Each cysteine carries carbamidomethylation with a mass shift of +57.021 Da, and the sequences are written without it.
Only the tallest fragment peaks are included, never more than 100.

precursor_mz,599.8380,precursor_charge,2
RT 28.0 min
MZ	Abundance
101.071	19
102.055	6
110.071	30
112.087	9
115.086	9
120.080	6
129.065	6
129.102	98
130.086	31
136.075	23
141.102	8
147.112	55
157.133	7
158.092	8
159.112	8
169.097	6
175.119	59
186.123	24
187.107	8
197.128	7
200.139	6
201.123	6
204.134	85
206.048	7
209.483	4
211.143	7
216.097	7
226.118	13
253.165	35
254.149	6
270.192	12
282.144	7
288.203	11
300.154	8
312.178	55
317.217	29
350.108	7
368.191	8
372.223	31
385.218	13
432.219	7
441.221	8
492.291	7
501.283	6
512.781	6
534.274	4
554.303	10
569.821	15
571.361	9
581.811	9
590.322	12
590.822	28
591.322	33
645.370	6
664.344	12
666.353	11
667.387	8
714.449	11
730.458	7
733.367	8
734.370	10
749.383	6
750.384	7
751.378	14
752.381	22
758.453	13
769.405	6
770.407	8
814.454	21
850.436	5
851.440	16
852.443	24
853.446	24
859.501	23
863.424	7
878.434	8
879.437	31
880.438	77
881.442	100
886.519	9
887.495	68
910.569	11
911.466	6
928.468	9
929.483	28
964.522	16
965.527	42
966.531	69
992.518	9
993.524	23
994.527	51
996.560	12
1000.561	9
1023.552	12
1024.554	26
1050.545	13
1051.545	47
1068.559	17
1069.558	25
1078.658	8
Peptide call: LRDFLLEHR [99%]
Formula: C54H87N17O14
Mass error: -0.3 ppm
Cleavages seen: 7 of 8
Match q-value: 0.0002
Observed mass: 1197.661 Da
What each peak is:
102.055 Imm-E
110.071 Imm-H
112.087 Imm-R-NH3
120.080 Imm-F
158.092 y1-NH3+
175.119 y1+
253.165 b2-NH3+
270.192 b2+
312.178 y2+
368.191 b3-NH3+
385.218 b3+
441.221 y3+
512.781 b8++
554.303 y4+
591.322 precursor-NH3++
645.370 b5+
667.387 y5+
730.458 a6+
758.453 b6+
814.454 y6+
859.501 a7+
887.495 b7+
911.466 y7-H2O+
929.483 y7+
996.560 a8+
1024.554 b8+
1068.559 y8-NH3+

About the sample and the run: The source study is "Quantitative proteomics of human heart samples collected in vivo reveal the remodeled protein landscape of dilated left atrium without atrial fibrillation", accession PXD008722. The sample material stems from Homo sapiens. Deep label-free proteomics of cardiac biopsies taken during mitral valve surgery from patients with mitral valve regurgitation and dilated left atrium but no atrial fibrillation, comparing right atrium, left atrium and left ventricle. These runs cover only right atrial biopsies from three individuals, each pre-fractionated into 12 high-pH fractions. Experimental condition: material: right atrium biopsy; clinical group: mitral valve regurgitation; fraction: 12. The protease here was trypsin. Fragmentation: HCD; instrument: Q Exactive.